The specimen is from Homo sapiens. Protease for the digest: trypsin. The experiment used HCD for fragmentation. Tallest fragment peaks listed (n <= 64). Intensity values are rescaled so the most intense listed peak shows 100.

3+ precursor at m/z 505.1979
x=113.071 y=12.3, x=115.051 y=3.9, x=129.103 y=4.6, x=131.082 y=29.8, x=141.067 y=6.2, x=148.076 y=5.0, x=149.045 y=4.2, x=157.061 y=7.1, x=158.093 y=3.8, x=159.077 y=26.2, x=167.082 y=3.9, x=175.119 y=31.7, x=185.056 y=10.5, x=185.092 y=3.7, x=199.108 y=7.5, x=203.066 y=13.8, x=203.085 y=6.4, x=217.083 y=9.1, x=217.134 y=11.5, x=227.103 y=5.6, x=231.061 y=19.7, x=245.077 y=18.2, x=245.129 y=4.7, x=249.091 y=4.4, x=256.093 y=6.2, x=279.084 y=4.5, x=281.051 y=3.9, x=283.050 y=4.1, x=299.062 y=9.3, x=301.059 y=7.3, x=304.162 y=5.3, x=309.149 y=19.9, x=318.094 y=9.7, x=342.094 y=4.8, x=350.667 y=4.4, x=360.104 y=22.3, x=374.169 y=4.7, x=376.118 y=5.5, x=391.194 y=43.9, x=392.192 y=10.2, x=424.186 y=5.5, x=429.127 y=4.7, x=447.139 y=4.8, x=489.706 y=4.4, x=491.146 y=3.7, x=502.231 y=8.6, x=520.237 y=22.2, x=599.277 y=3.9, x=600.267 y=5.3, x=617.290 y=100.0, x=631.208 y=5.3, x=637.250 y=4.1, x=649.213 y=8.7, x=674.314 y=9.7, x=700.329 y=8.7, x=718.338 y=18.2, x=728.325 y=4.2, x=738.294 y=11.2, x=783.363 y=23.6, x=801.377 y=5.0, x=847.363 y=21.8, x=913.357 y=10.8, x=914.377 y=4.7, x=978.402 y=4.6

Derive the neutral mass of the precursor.
(m/z − 1.00728) × 3 = 1512.572 Da.

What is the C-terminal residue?
R = arginine.

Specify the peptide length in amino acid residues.
Residue count: 13.

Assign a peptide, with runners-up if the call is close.
1. ASDDEMM[+15.9949]TPESER (very likely)

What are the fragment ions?
617.290: y5
391.194: y3
175.119: y1
131.082: a2
159.077: b2
360.104: internal DDE
520.237: y4
847.363: y7-H2O
309.149: y5(2+)
231.061: internal DD
245.077: internal DE
718.338: y6
203.066: internal SD
185.056: internal SD-H2O
318.094: internal SDD
217.083: internal ES
649.213: b6
700.329: y6-H2O
502.231: y4-H2O
199.108: internal TP
256.093: b3-H2O
141.067: b2-H2O
227.103: internal PE
376.118: internal DEM
424.186: y7-H2O(2+)
600.267: y5-NH3
631.208: b6-H2O
304.162: y2
801.377: y7-CH4SO
447.139: internal SDDE
342.094: internal DDE-H2O
374.169: y3-NH3
978.402: y8-H2O
279.084: internal MM[+15.9949]
489.706: y8-H2O(2+)
350.667: y6-H2O(2+)
249.091: internal M[+15.9949]T
599.277: y5-H2O
158.093: y1-NH3
491.146: internal DDEM

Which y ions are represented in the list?
y1, y2, y3, y4, y5 and y6.

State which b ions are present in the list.
b2 and b6.